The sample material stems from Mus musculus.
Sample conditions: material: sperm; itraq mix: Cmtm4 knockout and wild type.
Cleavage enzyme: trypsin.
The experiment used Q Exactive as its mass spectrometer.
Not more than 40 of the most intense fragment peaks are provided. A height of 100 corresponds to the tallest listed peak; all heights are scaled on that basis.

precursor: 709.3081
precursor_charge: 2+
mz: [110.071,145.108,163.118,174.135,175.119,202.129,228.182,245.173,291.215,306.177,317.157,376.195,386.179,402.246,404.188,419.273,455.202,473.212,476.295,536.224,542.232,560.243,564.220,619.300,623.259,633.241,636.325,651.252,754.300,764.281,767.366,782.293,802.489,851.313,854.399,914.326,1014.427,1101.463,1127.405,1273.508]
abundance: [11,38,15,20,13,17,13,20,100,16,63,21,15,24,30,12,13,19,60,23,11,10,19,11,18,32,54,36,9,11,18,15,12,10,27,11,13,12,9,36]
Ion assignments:
mz,ion
291.215,y1 +K(itraq4)
419.273,y2 +Q
476.295,y3 +G
636.325,y4 +C(cam)
767.366,y5 +M
854.399,y6 +S
1014.427,y7 +C(cam)
1101.463,y8 +S
202.129,b1 +(itraq4)-G
317.157,b2 +D
404.188,b3 +S
564.220,b4 +C(cam)
651.252,b5 +S
782.293,b6 +M
1127.405,b9 +C(cam)GQ
402.246,y2-NH3
619.300,y4-NH3
542.232,y8-H2O++
386.179,b3-H2O
633.241,b5-H2O
764.281,b6-H2O
174.135,a1
376.195,a3
536.224,a4
623.259,a5
754.300,a6
145.108,cleaved tag
Call: (itraq4)-GDSC(cam)SMC(cam)GQK(itraq4) (99%)
Modified residues: an iTRAQ 4-plex tag on the N-terminus, carbamidomethylation on C4, carbamidomethylation on C7 and an iTRAQ 4-plex tag on K10; Theoretical neutral mass: 1416.6039 Da; Mass error: -1.6 ppm; Matched intensity: 78%; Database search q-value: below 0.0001; Source protein: GLIPR1-like protein 1 (Glipr1l1, Q9DAG6); Taxon: Mus musculus; Observed mass: 1416.602 Da; Order taken from the database: none